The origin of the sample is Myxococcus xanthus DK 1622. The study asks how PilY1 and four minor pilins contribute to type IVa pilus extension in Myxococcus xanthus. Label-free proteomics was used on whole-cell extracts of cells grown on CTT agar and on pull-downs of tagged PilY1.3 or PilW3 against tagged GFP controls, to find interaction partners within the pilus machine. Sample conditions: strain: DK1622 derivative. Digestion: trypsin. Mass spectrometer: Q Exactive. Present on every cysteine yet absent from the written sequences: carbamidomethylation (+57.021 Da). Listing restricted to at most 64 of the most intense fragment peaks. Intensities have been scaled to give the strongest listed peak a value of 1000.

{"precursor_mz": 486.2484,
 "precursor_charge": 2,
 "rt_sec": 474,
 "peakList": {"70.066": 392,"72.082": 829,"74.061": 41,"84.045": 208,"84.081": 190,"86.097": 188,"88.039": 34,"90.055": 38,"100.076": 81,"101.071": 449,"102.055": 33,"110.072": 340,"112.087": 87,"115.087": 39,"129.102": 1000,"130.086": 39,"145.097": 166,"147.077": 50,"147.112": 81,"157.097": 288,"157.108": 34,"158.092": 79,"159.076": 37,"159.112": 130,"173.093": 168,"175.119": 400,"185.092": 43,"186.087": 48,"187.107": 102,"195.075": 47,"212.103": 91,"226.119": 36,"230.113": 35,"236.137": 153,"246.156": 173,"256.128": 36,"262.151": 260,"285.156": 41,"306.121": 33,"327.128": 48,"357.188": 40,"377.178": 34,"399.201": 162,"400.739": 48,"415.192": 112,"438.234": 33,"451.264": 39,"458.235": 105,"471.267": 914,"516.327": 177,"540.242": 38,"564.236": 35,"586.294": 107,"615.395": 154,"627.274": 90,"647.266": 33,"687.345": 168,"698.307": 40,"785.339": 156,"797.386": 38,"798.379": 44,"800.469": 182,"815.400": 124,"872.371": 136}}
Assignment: GVQTDPQAR
Certainty: 0.99
Modifications: none
Precursor error: -1.0 ppm
Explained intensity: 62%
Bond coverage: 6 of 8
Protein's organism: Myxococcus xanthus
Neutral mass: 970.482 Da
Order not fixed by the main ion series: G1-V2, P6-Q7
Labelled peaks:
70.07  P immonium
72.08  V immonium
74.06  T immonium
84.05  Q-NH3 immonium
88.04  D immonium
101.07  Q immonium
112.09  R-NH3 immonium
129.10  a(2)
157.10  b(2)
157.11  y(1)-H2O
158.09  y(1)-NH3
175.12  y(1)
212.10  internal QT-H2O
226.12  internal PQ
230.11  internal QT
236.14  y(4)++
246.16  y(2)
285.16  b(3)
357.19  y(3)-NH3
399.20  y(7)-H2O++
471.27  y(4)
586.29  y(5)
687.35  y(6)
798.38  y(7)-NH3
815.40  y(7)
Further peaks fit a co-eluting peptide: VSSASYDSR, 2+, precursor 486.22. Ions: b(2) 187.11, y(2) 262.15, y(3) 377.18, y(4) 540.24, y(5) 627.27, y(6) 698.31, y(7) 785.34, y(8) 872.37